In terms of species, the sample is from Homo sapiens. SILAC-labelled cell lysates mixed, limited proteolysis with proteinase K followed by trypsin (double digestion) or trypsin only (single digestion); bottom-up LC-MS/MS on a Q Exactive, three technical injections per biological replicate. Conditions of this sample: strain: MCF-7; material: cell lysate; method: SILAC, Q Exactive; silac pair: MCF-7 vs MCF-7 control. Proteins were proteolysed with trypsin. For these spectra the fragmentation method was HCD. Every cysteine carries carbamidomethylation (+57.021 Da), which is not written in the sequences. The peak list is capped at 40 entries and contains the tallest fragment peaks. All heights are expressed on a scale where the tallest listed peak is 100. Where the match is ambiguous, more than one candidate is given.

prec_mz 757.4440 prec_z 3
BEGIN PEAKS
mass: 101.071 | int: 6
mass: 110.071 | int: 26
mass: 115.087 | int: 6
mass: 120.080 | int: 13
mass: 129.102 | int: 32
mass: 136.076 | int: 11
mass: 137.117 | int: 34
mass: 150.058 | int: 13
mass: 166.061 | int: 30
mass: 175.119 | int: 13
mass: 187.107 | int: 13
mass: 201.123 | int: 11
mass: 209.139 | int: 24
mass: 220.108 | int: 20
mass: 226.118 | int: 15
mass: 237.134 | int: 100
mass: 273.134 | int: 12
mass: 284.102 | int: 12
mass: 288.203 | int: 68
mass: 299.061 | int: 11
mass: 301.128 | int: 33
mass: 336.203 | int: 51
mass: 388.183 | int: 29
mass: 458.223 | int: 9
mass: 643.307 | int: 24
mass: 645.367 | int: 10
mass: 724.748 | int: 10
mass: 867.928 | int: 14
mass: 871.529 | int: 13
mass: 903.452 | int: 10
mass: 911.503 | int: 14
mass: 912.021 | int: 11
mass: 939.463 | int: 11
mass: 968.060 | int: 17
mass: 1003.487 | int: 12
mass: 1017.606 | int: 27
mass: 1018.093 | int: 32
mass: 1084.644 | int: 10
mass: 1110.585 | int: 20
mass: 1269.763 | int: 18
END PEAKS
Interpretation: VHVIFNYKGKNVLINKDIR
Reliability: 0.99
Elemental formula: C105H172N30O26; Calculated mass: 2269.3059 Da; Precursor error: +1.9 ppm; Intensity explained: 44%; Order taken from the database: V1-H2, I4-K8, G9-K10, N11-V12, N15-D17
Fragment matches:
BEGIN PEAKS
mass: 101.071 | int: 6 | id: none
mass: 110.071 | int: 26 | id: imm. H
mass: 115.087 | int: 6 | id: none
mass: 120.080 | int: 13 | id: imm. F
mass: 129.102 | int: 32 | id: none
mass: 136.076 | int: 11 | id: imm. Y
mass: 137.117 | int: 34 | id: none
mass: 150.058 | int: 13 | id: none
mass: 166.061 | int: 30 | id: none
mass: 175.119 | int: 13 | id: y1
mass: 187.107 | int: 13 | id: none
mass: 201.123 | int: 11 | id: none
mass: 209.139 | int: 24 | id: a2
mass: 220.108 | int: 20 | id: none
mass: 226.118 | int: 15 | id: none
mass: 237.134 | int: 100 | id: b2
mass: 273.134 | int: 12 | id: none
mass: 284.102 | int: 12 | id: none
mass: 288.203 | int: 68 | id: y2
mass: 299.061 | int: 11 | id: none
mass: 301.128 | int: 33 | id: none
mass: 336.203 | int: 51 | id: b3
mass: 388.183 | int: 29 | id: none
mass: 458.223 | int: 9 | id: none
mass: 643.307 | int: 24 | id: none
mass: 645.367 | int: 10 | id: y5
mass: 724.748 | int: 10 | id: none
mass: 867.928 | int: 14 | id: none
mass: 871.529 | int: 13 | id: y7
mass: 903.452 | int: 10 | id: none
mass: 911.503 | int: 14 | id: none
mass: 912.021 | int: 11 | id: none
mass: 939.463 | int: 11 | id: none
mass: 968.060 | int: 17 | id: y16++
mass: 1003.487 | int: 12 | id: none
mass: 1017.606 | int: 27 | id: none
mass: 1018.093 | int: 32 | id: none
mass: 1084.644 | int: 10 | id: y9
mass: 1110.585 | int: 20 | id: none
mass: 1269.763 | int: 18 | id: y11
END PEAKS